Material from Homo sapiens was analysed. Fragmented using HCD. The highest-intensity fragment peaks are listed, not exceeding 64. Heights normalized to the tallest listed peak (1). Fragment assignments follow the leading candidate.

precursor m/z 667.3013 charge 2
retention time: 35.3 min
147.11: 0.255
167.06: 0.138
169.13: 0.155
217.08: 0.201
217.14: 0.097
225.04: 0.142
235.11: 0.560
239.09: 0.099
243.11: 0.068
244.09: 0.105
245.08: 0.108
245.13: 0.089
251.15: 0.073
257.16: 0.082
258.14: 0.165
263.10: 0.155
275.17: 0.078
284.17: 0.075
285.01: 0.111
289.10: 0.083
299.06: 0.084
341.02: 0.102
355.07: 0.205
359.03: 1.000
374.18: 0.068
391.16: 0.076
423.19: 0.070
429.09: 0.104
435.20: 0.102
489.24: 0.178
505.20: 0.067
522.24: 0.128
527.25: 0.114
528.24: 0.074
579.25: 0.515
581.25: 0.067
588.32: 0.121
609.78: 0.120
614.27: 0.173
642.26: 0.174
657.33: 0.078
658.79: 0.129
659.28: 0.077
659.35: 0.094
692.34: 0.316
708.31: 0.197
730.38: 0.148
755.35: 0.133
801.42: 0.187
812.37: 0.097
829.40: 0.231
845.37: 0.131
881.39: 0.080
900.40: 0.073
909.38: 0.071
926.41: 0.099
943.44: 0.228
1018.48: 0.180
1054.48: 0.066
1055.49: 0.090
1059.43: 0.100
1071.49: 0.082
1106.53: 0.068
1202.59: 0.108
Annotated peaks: 147.11 is y1 +K, 275.17 is y2 +Q, 435.20 is y3 +C(cam), 522.24 is y4 +S, 579.25 is y5 +G, 692.34 is y6 +L, 829.40 is y7 +H, 943.44 is y8 +N, 1071.49 is y9 +Q, 609.78 is y10²⁺ +F, 263.10 is b2 +DF, 391.16 is b3 +Q, 505.20 is b4 +N, 642.26 is b5 +H, 755.35 is b6 +L, 812.37 is b7 +G, 1059.43 is b9 +SC(cam), 257.16 is y2-H2O, 258.14 is y2-NH3, 926.41 is y8-NH3, 1054.48 is y9-NH3, 527.25 is y9-H2O²⁺, 881.39 is b8-H2O, 235.11 is a2, 614.27 is a5, 658.79 is precursor-NH3²⁺, 243.11 is internal QN, 251.15 is internal HL, 289.10 is internal C(cam)Q
Top candidate: DFQNHLGSC(cam)QK (confidence 0.99)
Molecular formula: C55H84N18O19S
Matched intensity: 48%
From protein: Epidermal growth factor receptor (EGFR, P00533)
Order not shown by the fragments: none